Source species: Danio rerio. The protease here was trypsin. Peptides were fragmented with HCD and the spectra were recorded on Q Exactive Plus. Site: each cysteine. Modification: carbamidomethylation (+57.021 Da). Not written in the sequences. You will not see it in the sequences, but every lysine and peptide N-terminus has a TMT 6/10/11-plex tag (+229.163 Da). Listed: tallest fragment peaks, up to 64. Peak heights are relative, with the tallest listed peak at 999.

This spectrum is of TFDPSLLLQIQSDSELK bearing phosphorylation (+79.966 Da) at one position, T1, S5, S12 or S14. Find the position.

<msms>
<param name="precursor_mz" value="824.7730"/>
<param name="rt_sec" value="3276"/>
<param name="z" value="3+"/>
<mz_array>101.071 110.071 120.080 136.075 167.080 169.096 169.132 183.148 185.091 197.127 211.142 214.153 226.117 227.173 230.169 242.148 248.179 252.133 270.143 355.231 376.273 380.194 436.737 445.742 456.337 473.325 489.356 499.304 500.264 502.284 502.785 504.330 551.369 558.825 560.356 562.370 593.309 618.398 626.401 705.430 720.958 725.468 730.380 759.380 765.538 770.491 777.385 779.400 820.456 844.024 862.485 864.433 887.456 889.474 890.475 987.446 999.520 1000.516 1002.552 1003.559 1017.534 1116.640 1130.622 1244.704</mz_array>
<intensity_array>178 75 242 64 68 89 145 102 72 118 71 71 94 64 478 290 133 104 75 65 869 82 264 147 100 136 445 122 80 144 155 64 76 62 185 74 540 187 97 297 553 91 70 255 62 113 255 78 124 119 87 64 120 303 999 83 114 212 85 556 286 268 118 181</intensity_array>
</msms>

Putting the modification on S12 matches y_4+ at 705.430 and y_5+ at 820.456; putting it on S14 does not. b_5+ at 777.385, b_7+ at 1003.559 and b_8+ at 1116.640 can be explained by S12 but not by S5. What is seen for b_3+ at 593.309, b_7+ at 1003.559 and b_8+ at 1116.640 fits S12 and does not fit T1. TFDPSLLLQIQS(ph)DSELK, with S12 as the site.

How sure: confident, 99%
Matched peaks: b_6+ = 890.475, y_1+ = 376.273, b_7+ = 1003.559, b_3+ = 593.309, whole tag = 230.169, y_2+ = 489.356, y_6-H3PO4+ = 889.474, y_4+ = 705.430, LQ internal = 242.148, y_7-H3PO4+ = 1017.534, b_8+ = 1116.640, b_5+ = 777.385, b_5-H2O+ = 759.380, Imm-F = 120.080, y_3+ = 618.398, b_9+ = 1244.704, Imm-Q = 101.071, y_5+ = 820.456, y_8-H3PO4+ = 1130.622, a_6+ = 862.485, y_6+ = 987.446, PS internal = 185.091, LQ-CO internal = 214.153, PS-H2O internal = 167.080, LLQ internal = 355.231, LL internal = 227.173